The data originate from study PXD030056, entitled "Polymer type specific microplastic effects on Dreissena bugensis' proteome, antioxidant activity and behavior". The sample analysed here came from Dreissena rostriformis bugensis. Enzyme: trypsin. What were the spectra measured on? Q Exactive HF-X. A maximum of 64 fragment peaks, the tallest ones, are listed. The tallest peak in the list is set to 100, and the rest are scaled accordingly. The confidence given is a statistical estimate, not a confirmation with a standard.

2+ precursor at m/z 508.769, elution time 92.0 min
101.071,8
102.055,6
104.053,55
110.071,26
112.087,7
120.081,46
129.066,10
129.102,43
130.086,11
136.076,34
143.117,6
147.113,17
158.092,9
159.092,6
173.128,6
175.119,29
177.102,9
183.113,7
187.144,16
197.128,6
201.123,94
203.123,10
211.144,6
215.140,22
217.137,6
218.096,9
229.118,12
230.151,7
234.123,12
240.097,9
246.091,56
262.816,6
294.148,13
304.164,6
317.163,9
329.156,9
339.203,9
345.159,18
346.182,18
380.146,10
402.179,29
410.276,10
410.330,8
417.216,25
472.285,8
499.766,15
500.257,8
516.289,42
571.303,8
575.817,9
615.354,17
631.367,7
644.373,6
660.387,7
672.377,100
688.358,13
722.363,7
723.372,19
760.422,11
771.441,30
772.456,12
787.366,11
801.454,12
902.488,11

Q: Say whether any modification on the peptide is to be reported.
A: Yes, carbamylation on the N-terminus.

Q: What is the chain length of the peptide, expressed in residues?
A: It has 11 residues.

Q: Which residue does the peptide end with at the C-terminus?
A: Arginine, i.e. R.

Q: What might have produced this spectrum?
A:
- [Carbamyl]-AMVGVVAGGGR	very likely, 90%

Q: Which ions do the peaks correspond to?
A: 101.071 [int. AG-28] | 104.053 [immonium M] | 112.087 [immonium R-17] | 129.066 [int. AG] | 158.092 [y1-17] | 175.119 [y1] | 218.096 [a2] | 246.091 [b2] | 317.163 [a3] | 329.156 [y4-17] | 345.159 [b3] | 346.182 [y4] | 402.179 [b4] | 417.216 [y5] | 499.766 [parent-18^2+] | 500.257 [parent-17^2+] | 516.289 [y6] | 615.354 [y7] | 672.377 [y8] | 771.441 [y9] | 902.488 [y10]